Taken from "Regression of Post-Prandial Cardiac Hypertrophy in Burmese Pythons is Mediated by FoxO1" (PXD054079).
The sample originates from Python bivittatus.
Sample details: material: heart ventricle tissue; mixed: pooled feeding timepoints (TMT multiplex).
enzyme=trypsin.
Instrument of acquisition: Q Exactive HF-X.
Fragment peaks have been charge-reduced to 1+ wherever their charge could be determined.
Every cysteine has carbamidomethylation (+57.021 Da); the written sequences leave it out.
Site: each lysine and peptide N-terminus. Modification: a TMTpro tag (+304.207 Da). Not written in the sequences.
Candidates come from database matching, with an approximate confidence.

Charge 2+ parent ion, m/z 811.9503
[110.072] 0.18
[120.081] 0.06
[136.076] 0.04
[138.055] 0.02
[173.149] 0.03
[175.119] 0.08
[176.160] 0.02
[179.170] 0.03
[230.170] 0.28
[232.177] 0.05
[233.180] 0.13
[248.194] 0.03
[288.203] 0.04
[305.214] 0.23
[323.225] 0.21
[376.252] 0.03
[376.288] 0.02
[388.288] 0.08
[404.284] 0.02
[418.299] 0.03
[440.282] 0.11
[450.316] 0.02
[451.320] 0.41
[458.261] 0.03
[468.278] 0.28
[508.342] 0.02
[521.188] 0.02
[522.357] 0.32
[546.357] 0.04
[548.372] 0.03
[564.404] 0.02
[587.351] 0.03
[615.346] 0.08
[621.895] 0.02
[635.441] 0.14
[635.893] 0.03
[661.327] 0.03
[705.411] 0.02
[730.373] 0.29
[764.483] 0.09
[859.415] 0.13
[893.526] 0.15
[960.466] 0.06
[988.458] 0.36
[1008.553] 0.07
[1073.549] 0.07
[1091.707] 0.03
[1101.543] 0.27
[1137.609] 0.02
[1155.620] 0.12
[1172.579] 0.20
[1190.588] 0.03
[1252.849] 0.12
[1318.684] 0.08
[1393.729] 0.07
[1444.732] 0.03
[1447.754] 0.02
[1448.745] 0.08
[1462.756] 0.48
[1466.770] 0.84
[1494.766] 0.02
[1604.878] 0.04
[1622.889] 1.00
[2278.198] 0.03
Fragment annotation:
y1	451.320
y2	522.357
y3	635.441
y4	764.483
y5	893.526
y6	1008.553
y7	1155.620
b1	468.278
b2	615.346
b3	730.373
b4	859.415
b5	988.458
b6	1101.543
b7	1172.579
y7-H2O	1137.609
a1	440.282
a2	587.351
a5	960.466
a6	1073.549
prec	1622.889
int. FDEQ(+0.98)	521.188
immonium F	120.081
immonium Y	136.076
tag ion	305.214
Putative IDs: {"YFDEQ(+0.98)IAK": 0.99}
Precursor mass error: +0.7 ppm
Matched intensity: 57%
Bonds covered: 7 of 7
Protein match: D-beta-hydroxybutyrate dehydrogenase, mitochondrial (BDH1, A0A9F5JFF0)
Stretches of unproven order: none